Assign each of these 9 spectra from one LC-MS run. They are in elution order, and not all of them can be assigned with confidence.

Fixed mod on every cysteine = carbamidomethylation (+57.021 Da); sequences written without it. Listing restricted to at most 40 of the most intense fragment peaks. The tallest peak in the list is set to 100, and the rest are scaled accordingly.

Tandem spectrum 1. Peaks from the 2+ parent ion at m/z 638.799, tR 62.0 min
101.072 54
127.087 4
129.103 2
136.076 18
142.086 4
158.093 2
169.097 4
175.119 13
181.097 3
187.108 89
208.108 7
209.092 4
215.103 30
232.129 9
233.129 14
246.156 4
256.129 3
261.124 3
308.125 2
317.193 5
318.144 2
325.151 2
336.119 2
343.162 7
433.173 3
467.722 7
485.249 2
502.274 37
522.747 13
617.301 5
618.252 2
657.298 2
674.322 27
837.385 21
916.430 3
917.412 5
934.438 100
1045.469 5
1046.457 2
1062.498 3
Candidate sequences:
* DVQPYGDGQAAR 99%
Mods: none; Protein match: UDP-N-acetylglucosamine 2-epimerase (L490_5010, A0ABR4RFA9); Residues: 342-353; Precursor neutral mass: 1275.583 Da
Peaks accounted for: 101.072 [immonium Q]; 136.076 [immonium Y]; 158.093 [y1-NH3+]; 175.119 [y1+]; 187.108 [a2+]; 215.103 [b2+]; 233.129 [int. PY-CO]; 246.156 [y2+]; 261.124 [int. PY]; 317.193 [y3+]; 318.144 [int. PYG]; 325.151 [b3-H2O+]; 336.119 [int. YGD]; 343.162 [b3+]; 433.173 [int. PYGD]; 467.722 [y9++]; 485.249 [y5-NH3+]; 502.274 [y5+]; 522.747 [y10-H2O++]; 617.301 [y6+]; 618.252 [int. PYGDGQ]; 657.298 [y7-NH3+]; 674.322 [y7+]; 837.385 [y8+]; 916.430 [y9-H2O+]; 917.412 [y9-NH3+]; 934.438 [y9+]; 1045.469 [y10-NH3+]; 1062.498 [y10+]

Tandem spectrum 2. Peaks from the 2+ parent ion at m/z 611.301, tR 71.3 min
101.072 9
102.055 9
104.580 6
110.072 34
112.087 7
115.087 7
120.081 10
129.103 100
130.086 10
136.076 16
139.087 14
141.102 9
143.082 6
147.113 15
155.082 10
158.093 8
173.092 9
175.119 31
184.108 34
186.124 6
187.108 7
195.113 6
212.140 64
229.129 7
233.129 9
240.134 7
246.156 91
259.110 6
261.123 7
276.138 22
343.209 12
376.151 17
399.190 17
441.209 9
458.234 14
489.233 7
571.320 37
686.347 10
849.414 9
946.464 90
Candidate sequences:
* M[Oxidation]KPYDLPDAR 98%
Mods: oxidation on M1; Protein match: Tryptophan synthase beta chain (trpB, Q7WD04); Residues: 1-10; Precursor neutral mass: 1220.587 Da
Peaks accounted for: 112.087 [immonium R-NH3]; 136.076 [immonium Y]; 158.093 [y1-NH3+]; 175.119 [y1+]; 212.140 [b2-CH4SO+]; 229.129 [y2-NH3+]; 233.129 [int. PY-CO]; 246.156 [y2+]; 259.110 [b2-NH3+]; 261.123 [int. PY]; 276.138 [b2+]; 376.151 [int. PYD]; 441.209 [y4-NH3+]; 458.234 [y4+]; 489.233 [int. PYDL]; 571.320 [y5+]; 686.347 [y6+]; 849.414 [y7+]; 946.464 [y8+]

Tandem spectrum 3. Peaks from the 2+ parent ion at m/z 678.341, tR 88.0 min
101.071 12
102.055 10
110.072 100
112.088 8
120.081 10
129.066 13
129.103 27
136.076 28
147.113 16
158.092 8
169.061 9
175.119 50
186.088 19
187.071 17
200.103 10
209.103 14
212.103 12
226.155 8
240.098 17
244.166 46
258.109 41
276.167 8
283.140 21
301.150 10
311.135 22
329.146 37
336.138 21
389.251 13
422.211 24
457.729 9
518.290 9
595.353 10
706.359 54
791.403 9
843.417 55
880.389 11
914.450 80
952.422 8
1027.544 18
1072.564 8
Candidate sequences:
* EGAAIAHGMELTR 99%
Mods: none; Protein match: Probable cytosol aminopeptidase (pepA, Q7WD42); Residues: 176-188; Precursor neutral mass: 1354.667 Da
Peaks accounted for: 101.071 [int. GA-CO]; 102.055 [a1+]; 110.072 [immonium H]; 112.088 [immonium R-NH3]; 129.066 [int. GA]; 158.092 [y1-NH3+]; 169.061 [b2-H2O+]; 175.119 [y1+]; 187.071 [b2+]; 200.103 [int. GAA]; 209.103 [int. AH]; 240.098 [b3-H2O+]; 258.109 [b3+]; 276.167 [y2+]; 301.150 [a4+]; 311.135 [b4-H2O+]; 329.146 [b4+]; 389.251 [y3+]; 422.211 [y7++]; 457.729 [y8++]; 518.290 [y4+]; 706.359 [y6+]; 843.417 [y7+]; 914.450 [y8+]; 1027.544 [y9+]

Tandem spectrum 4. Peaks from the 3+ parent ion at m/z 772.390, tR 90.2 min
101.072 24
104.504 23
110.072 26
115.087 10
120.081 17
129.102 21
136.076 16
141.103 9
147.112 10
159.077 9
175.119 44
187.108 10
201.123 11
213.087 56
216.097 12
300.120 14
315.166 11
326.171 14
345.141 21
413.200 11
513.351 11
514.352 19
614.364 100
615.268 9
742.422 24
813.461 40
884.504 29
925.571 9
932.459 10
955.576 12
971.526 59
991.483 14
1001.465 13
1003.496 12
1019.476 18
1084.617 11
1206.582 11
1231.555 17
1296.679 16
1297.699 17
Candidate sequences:
* RKDETSNTSPDISAAQPASALR 90%
Mods: none; Protein match: L-2,4-diaminobutyric acid acetyltransferase (ectA, Q7WHI7); Residues: 2-23; Precursor neutral mass: 2314.148 Da
Peaks accounted for: 101.072 [immonium Q]; 159.077 [int. SA]; 175.119 [y1+]; 201.123 [int. IS]; 213.087 [int. PD]; 216.097 [int. NT]; 300.120 [int. SPD]; 326.171 [int. PDI]; 614.364 [y6+]; 742.422 [y7+]; 813.461 [y8+]; 884.504 [y9+]; 971.526 [y10+]; 991.483 [a9+]; 1001.465 [b9-H2O+]; 1019.476 [b9+]; 1084.617 [y11+]; 1231.555 [b11+]; 1296.679 [y13+]

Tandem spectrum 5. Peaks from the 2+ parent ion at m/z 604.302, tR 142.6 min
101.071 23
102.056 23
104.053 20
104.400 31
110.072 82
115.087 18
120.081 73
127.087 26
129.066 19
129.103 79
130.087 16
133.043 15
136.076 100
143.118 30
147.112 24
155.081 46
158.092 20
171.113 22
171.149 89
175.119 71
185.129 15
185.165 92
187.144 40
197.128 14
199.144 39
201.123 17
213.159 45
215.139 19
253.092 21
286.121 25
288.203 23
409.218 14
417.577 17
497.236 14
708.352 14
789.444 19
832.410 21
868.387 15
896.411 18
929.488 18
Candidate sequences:
* ITPGMLM[Oxidation]AAMR 75%
* ITPGMLMAAM[Oxidation]R 15%
Localization is not certain.
Protein match: Dihydroxy-acid dehydratase 1 (ilvD1, Q7WQA2); Residues: 125-135; Precursor neutral mass: 1206.589 Da
Peaks accounted for for the first candidate: 104.053 [immonium M]; 158.092 [y1-NH3+]; 175.119 [y1+]; 187.144 [a2+]; 197.128 [b2-H2O+]; 215.139 [b2+]; 497.236 [y9++]; 708.352 [y6+]; 832.410 [y8-CH4SO+]; 896.411 [y8+]

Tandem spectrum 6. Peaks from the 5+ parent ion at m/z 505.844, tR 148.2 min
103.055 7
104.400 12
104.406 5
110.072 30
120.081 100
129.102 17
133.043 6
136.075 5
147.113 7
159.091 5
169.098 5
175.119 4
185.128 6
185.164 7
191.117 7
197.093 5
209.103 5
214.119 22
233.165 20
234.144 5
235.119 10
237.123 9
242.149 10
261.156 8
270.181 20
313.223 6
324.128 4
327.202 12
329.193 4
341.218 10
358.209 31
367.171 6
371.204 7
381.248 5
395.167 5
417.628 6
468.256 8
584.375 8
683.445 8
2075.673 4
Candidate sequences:
* LFADAHPDGGDKDFLACLNPHSK 60%
Precursor neutral mass: 2524.184 Da
Peaks accounted for: 110.072 [immonium H]; 120.081 [immonium F]; 129.102 [y1-H2O+]; 133.043 [immonium C(cam)]; 147.113 [y1+]; 233.165 [a2+]; 234.144 [y2+]; 261.156 [b2+]; 324.128 [int. DAH]; 371.204 [y3+]; 395.167 [int. ADAH]; 468.256 [y4+]

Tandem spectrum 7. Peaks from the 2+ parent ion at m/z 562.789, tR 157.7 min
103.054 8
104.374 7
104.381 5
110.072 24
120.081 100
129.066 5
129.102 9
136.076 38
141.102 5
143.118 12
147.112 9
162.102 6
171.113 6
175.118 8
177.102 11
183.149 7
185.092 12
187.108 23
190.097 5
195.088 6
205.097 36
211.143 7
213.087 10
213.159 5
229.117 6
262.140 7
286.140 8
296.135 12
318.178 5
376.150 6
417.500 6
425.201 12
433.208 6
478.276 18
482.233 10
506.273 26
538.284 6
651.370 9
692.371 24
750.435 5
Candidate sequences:
* FGLDPLTGHPA 99%
Mods: none; Protein match: 7-methyl-GTP pyrophosphatase (BB3762, Q7WD16); Residues: 189-199; Precursor neutral mass: 1123.563 Da
Peaks accounted for: 110.072 [immonium H]; 120.081 [immonium F]; 143.118 [int. GL-CO]; 171.113 [int. GL]; 177.102 [a2+]; 183.149 [int. PL-CO]; 185.092 [int. DP-CO]; 187.108 [y2+]; 195.088 [int. GH]; 205.097 [b2+]; 211.143 [int. PL]; 213.087 [int. DP]; 229.117 [int. LD]; 286.140 [int. GLD]; 296.135 [int. TGH]; 318.178 [b3+]; 433.208 [b4+]; 482.233 [y5+]; 506.273 [int. PLTGH]; 692.371 [y7+]

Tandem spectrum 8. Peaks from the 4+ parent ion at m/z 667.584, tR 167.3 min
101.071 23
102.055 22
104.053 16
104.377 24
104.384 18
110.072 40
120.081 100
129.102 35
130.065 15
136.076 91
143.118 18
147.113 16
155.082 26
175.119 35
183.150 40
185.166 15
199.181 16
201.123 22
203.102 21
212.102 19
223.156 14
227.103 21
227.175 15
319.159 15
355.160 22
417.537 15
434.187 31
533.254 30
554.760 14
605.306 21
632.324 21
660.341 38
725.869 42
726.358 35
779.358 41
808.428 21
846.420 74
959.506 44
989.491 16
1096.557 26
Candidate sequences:
* TEKDTFGPIEVPEQHLWGAQTQR 90%
Mods: none; Protein match: Fumarate hydratase class II (fumC, Q7WG65); Residues: 5-27; Precursor neutral mass: 2666.307 Da
Peaks accounted for: 101.071 [immonium Q]; 102.055 [immonium E]; 110.072 [immonium H]; 120.081 [immonium F]; 155.082 [int. GP]; 175.119 [y1+]; 203.102 [a2+]; 227.103 [int. PE]; 355.160 [int. PEQ]; 605.306 [int. PEQHL]; 660.341 [y6+]; 725.869 [y12++]; 779.358 [b7+]; 846.420 [y7+]; 959.506 [y8+]; 989.491 [b9+]; 1096.557 [y9+]

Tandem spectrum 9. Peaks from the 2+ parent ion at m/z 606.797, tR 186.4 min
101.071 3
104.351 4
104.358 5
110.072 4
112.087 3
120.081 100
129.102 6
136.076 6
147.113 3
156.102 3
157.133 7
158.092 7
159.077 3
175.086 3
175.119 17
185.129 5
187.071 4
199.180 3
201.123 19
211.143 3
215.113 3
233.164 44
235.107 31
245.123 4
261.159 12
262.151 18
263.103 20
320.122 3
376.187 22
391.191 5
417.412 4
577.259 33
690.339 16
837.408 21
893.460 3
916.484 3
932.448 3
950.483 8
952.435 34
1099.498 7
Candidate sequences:
* LFDFLGEESR 99%
Mods: none; Protein match: Histidine--tRNA ligase (hisS, Q7WHN1); Residues: 228-237; Precursor neutral mass: 1211.579 Da
Peaks accounted for: 112.087 [immonium R-NH3]; 120.081 [immonium F]; 158.092 [y1-NH3+]; 159.077 [int. GE-CO]; 175.119 [y1+]; 187.071 [int. GE]; 233.164 [a2+]; 235.107 [int. FD-CO]; 245.123 [y2-NH3+]; 261.159 [b2+]; 262.151 [y2+]; 263.103 [int. FD]; 376.187 [b3+]; 391.191 [y3+]; 577.259 [y5+]; 690.339 [y6+]; 837.408 [y7+]; 952.435 [y8+]; 1099.498 [y9+]

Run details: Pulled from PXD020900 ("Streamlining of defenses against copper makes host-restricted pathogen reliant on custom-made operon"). The biological material was derived from Bordetella bronchiseptica. Proteolysis was carried out with trypsin. Data were collected on Q Exactive.